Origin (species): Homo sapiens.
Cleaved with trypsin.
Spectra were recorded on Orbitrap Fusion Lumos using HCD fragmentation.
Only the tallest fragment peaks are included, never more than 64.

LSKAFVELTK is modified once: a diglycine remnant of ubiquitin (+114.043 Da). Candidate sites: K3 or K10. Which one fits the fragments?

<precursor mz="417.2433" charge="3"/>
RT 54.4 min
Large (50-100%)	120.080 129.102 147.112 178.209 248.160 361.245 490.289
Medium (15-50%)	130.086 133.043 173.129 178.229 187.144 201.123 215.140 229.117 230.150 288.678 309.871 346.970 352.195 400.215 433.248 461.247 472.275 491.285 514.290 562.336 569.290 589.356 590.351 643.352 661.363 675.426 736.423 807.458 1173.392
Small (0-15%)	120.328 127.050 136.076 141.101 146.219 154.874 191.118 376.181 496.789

The assignment to K3 agrees with y2 at 248.160, y3 at 361.245 and y4 at 490.289, while the assignment to K10 does not. It sits on K3: LSK[GG]AFVELTK.

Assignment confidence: firm
Ions assigned: y1 at 147.112 | y2 at 248.160 | y3 at 361.245 | y4 at 490.289 | y5 at 589.356 | y6 at 736.423 | y7 at 807.458 | b2 at 201.123 | b4 at 514.290 | b5 at 661.363 | y1-H2O at 129.102 | y1-NH3 at 130.086 | y2-H2O at 230.150 | y4-H2O at 472.275 | b5-H2O at 643.352 | a2 at 173.129 | LT-CO internal at 187.144 | LT internal at 215.140 | VE internal at 229.117 | K[GG]AF internal at 461.247 | F immonium at 120.080